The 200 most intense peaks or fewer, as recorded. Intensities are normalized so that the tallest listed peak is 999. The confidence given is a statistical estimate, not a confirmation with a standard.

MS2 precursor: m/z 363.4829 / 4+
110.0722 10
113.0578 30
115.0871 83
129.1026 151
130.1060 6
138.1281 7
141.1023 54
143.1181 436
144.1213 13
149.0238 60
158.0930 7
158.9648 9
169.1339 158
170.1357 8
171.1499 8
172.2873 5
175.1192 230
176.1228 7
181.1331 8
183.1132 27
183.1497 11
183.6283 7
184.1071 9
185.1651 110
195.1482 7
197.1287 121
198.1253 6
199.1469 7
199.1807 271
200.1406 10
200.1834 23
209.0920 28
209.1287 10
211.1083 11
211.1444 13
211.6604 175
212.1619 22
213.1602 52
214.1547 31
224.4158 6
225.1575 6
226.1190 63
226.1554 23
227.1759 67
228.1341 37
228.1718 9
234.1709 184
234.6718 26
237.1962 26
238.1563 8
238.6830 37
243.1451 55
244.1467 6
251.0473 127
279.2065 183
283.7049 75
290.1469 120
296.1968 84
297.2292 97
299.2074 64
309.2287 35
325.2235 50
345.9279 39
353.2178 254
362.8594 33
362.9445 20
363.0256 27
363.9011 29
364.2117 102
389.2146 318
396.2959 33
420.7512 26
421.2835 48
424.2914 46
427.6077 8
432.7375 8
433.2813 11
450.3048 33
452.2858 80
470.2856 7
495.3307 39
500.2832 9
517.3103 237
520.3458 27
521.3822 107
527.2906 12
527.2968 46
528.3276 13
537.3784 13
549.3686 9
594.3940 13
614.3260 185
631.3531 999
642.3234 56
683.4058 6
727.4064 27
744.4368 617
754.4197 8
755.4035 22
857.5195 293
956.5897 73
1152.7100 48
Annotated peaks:
- y1+, 175.1192
- y2+, 290.1469
- y3+, 389.2146
- y4+, 517.3103
- y5+, 631.3531
- y6+, 744.4368
- y7+, 857.5195
- y8+, 956.5897
- y9++, 528.3276
- y10+, 1152.7100
- y11+++, 427.6077
- b2+, 299.2074
- b4+, 495.3307
- b5+, 594.3940
- y1-NH3+, 158.0930
- y4-NH3+, 500.2832
- y5-NH3+, 614.3260
- y6-NH3+, 727.4064
- y7-NH3++, 420.7512
- y8-NH3++, 470.2856
- b2-H2O++, 141.1023
- a1+, 143.1181
- PV-CO internal, 169.1339
- VI-CO internal, 185.1651
- PV internal, 197.1287
- II-CO internal, 199.1807
- IN-CO internal, 200.1406
- VI internal, 213.1602
- KP internal, 226.1554
- II internal, 227.1759
- IN internal, 228.1341
- KV internal, 228.1718
- NK internal, 243.1451
- PVV internal, 296.1968
- KPV internal, 325.2235
- KPVV internal, 424.2914
- a1+ iso1, 144.1213
- PV-CO internal iso1, 170.1357
- y1+ iso1, 176.1228
- II-CO internal iso1, 200.1834
- NK internal iso1, 244.1467
Sequence: (cam)-IKPVVIINKVDR, 60%; or IK(cam)PVVIINKVDR, 10%; or another sequence or form, 30%

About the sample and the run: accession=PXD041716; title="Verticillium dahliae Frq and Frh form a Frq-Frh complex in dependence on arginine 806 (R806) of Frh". Organism: Verticillium dahliae JR2. The study tests whether the clock proteins Frq and Frh of the plant pathogenic fungus Verticillium dahliae form a complex, and whether this depends on arginine 806 of Frh. GFP pull-downs from strains expressing Frh-GFP or Frh(R806H)-GFP were compared with a wild-type control carrying free GFP, in three biological replicates. Sample conditions: strain: JR2; material: mycelium; medium: simulated xylem medium; time: 2 days; extract: GFP pull-down eluate. Cleaved with trypsin. MS/MS acquired on Q Exactive HF. Note that fragments of known charge are reported as if singly charged.